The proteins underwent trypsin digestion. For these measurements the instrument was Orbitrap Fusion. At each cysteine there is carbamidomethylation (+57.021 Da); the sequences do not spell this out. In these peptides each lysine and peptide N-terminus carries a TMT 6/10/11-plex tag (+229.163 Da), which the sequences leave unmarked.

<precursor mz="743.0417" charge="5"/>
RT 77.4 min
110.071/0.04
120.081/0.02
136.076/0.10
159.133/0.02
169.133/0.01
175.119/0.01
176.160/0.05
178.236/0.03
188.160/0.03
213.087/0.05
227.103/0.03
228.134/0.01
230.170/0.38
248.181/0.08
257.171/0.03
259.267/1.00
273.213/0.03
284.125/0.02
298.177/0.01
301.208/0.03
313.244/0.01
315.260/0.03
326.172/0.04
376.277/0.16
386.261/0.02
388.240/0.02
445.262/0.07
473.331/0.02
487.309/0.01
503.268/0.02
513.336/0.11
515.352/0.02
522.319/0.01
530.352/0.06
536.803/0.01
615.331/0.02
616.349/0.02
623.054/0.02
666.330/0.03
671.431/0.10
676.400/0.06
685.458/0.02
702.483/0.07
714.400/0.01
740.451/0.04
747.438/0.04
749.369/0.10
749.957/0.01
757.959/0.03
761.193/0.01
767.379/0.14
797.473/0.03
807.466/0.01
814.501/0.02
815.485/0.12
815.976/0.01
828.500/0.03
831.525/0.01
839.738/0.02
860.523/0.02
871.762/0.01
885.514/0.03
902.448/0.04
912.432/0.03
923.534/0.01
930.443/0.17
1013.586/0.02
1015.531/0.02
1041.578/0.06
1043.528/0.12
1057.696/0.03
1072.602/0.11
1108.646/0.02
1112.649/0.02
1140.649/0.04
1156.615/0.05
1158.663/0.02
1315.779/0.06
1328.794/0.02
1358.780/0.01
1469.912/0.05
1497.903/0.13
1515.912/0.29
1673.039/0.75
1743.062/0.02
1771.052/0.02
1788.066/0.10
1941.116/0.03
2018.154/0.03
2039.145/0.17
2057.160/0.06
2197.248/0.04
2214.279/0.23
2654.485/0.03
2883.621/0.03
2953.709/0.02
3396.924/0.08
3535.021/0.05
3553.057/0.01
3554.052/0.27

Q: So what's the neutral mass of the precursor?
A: Applying (m/z − 1.00728) × 5 yields 3710.172 Da.

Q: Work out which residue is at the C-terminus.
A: K, lysine.

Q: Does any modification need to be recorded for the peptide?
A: Yes (deamidation on N16).

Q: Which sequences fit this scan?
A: ASGLLSGPEVKPVTEN(+0.98)KEELIEAVRK, probability 99%

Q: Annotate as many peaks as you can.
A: 230.170: tag ion, 273.213: a1, 284.125: internal GPE, 298.177: internal PVT, 301.208: b1, 326.172: internal PEV, 376.277: y1, 388.240: b2, 445.262: b3, 515.352: y2-NH3, 616.349: internal KEE, 671.431: b5, 685.458: y4-NH3, 702.483: y4, 740.451: b6-H2O, 797.473: b7-H2O, 814.501: y5-NH3, 815.485: b7, 831.525: y5, 1013.586: a9, 1041.578: b9, 1057.696: y7, 1108.646: y24+++, 1112.649: b25+++, 1140.649: b10, 1315.779: y9, 1469.912: a11, 1497.903: b11, 1673.039: y10, 1771.052: y11-NH3, 1788.066: y11, 2018.154: y13, 2039.145: b16, 2197.248: y15-NH3, 2214.279: y15, 2654.485: b19, 2953.709: y20

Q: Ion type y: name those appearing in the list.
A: y1, y4, y5, y7, y9, y10, y11, y13, y15, y20 and y24.